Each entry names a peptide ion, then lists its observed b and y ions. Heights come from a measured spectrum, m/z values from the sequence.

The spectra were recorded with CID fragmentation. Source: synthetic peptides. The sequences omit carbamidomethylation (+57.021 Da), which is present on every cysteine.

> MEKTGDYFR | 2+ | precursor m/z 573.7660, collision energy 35
175.119	4	y1
261.090	10	b2
274.131	1	b5^2
322.187	2	y2
329.153	1	y5^2
379.677	1	y6^2
389.185	10	b3
413.176	1	b7^2
443.725	91	y7^2
485.251	42	y3
490.233	20	b4
508.246	15	y8^2
547.254	4	b5
600.278	5	y4
657.299	49	y5
662.281	26	b6
758.347	100	y6
825.345	1	b7
886.442	31	y7
972.413	3	b8
1015.484	7	y8

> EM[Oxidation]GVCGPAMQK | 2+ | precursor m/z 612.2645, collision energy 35
275.171	28	y2
277.085	8	b2
287.655	1	y5^2
316.165	26	y6^2
334.107	2	b3
396.181	7	y7^2
406.212	35	y3
433.175	20	b4
477.249	4	y4
574.302	30	y5
593.206	6	b5
631.323	100	y6
650.227	6	b6
747.280	3	b7
791.354	93	y7
818.317	5	b8
890.422	1	y8
947.444	14	y9
949.358	33	b9
1077.416	4	b10
1094.479	1	y10

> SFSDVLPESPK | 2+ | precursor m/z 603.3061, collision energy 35
235.108	14	b2
244.166	3	y2
322.140	4	b3
331.198	6	y3
335.692	1	y6^2
385.226	1	y7^2
437.167	6	b4
442.740	1	y8^2
460.240	1	y4
486.256	4	y9^2
536.235	30	b5
557.293	100	y5
649.319	50	b6
670.377	61	y6
746.372	1	b7
769.445	10	y7
875.415	6	b8
884.472	12	y8
962.447	5	b9
971.504	64	y9
1059.499	1	b10
1118.573	1	y10

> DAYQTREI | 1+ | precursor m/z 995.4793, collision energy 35
350.135	1	b3
417.246	1	y3
478.193	1	b4
518.293	1	y4
579.241	2	b5
646.352	1	y5
735.342	7	b6
809.415	3	y6
864.385	6	b7
880.452	100	y7

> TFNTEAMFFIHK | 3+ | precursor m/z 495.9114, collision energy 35
147.113	2	y1
199.132	1	y3^2
249.123	67	b2
272.666	2	y4^2
284.172	4	y2
346.200	10	y5^2
363.166	3	b3
397.256	7	y3
411.720	5	y6^2
447.239	14	y7^2
464.214	3	b4
511.760	11	y8^2
544.324	19	y4
562.284	72	y9^2
593.257	4	b5
664.294	6	b6
670.311	5	b11^2
691.393	22	y5
692.840	100	y11^2
795.334	3	b7
822.433	9	y6
893.470	12	y7
942.403	1	b8
1022.513	8	y8
1089.471	1	b9
1123.560	1	y9
1202.555	1	b10

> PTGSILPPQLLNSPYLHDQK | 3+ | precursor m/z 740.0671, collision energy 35
256.129	2	b3
275.171	4	y2
343.161	4	b4
390.198	2	y3
456.245	7	b5
494.248	2	y8^2
527.257	3	y4
551.270	12	y9^2
569.329	26	b6
640.341	4	y5
664.354	4	y11^2
666.382	4	b7
728.383	6	y12^2
763.435	1	b8
776.910	2	y13^2
803.405	2	y6
825.436	100	y14^2
881.978	49	y15^2
891.493	4	b9
900.457	8	y7
915.001	2	b17^2
938.520	14	y16^2
972.515	14	b18^2
982.036	8	y17^2
987.489	6	y8
1004.578	4	b10
1010.547	42	y18^2
1036.544	5	b19^2
1101.532	6	y9
1117.662	2	b11
1214.616	2	y10
1231.704	1	b12
1318.737	1	b13
1327.700	1	y11
1552.812	1	y13
1578.853	1	b15
1649.865	1	y14

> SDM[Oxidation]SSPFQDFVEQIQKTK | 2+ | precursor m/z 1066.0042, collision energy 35
350.102	2	b3
376.255	3	y3
437.134	1	b4
504.314	8	y4
524.166	3	b5
560.822	1	y9^2
617.398	9	y5
618.335	2	y10^2
621.218	1	b6
682.364	1	y11^2
745.457	16	y6
755.899	2	y12^2
768.287	3	b7
804.425	74	y13^2
874.499	29	y7
896.345	5	b8
942.428	3	b16^2
964.975	100	y16^2
973.568	15	y8
992.951	6	b17^2
1011.372	14	b9
1022.488	8	y17^2
1120.636	49	y9
1158.441	3	b10
1235.663	24	y10
1257.509	6	b11
1363.722	12	y11
1386.552	5	b12
1510.790	4	y12
1514.610	4	b13
1607.843	47	y13
1627.694	7	b14
1694.875	3	y14
1755.753	3	b15
1781.907	3	y15
1883.848	2	b16
1928.942	1	y16
1984.896	1	b17

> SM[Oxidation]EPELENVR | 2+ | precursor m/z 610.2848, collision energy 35
175.119	1	y1
235.075	16	b2
274.187	2	y2
315.682	1	y5^2
364.117	30	b3
380.203	1	y6^2
388.230	12	y3
428.730	3	y7^2
461.170	1	b4
493.251	5	y8^2
517.273	14	y4
566.769	4	y9^2
590.213	5	b5
630.357	8	y5
703.297	9	b6
759.400	4	y6
832.339	8	b7
856.452	100	y7
946.382	3	b8
985.495	40	y8
1045.451	4	b9
1132.530	1	y9

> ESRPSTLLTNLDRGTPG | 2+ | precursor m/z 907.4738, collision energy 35
274.140	1	y3
331.161	1	y4
373.183	5	b3
415.212	1	y8^2
465.736	1	y9^2
470.236	2	b4
487.262	22	y5
493.269	1	b9^2
522.278	1	y10^2
550.291	1	b10^2
557.268	1	b5
602.289	2	y6
629.344	1	y12^2
658.315	1	b6
664.346	1	b12^2
715.373	3	y7
721.386	1	y14^2
742.397	12	b13^2
770.908	3	b14^2
771.400	4	b7
799.436	10	y15^2
821.431	12	b15^2
829.416	3	y8
842.952	100	y16^2
869.958	5	b16^2
884.484	4	b8
930.464	4	y9
985.531	2	b9
1043.548	4	y10
1099.574	2	b10
1156.632	3	y11
1212.658	2	b11
1257.680	2	y12
1327.685	23	b12
1344.712	1	y13
1441.765	17	y14
1483.786	1	b13
1597.866	1	y15
1641.855	1	b15

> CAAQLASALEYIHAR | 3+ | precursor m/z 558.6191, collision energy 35
175.119	1	y1
192.111	1	y3^2
232.075	1	b2
246.156	3	y2
303.112	3	b3
330.185	3	y5^2
383.215	10	y3
394.706	3	y6^2
431.171	2	b4
486.767	17	y8^2
496.299	10	y4
530.283	47	y9^2
544.255	6	b5
565.801	33	y10^2
615.292	3	b6
622.343	100	y11^2
659.362	11	y5
686.373	49	y12^2
702.324	2	b7
714.851	1	b13^2
721.891	87	y13^2
750.369	2	b14^2
757.410	5	y14^2
773.361	1	b8
788.405	11	y6
886.445	1	b9
901.489	4	y7
972.526	2	y8
1015.488	1	b10
1059.558	1	y9
1130.595	1	y10
1243.679	1	y11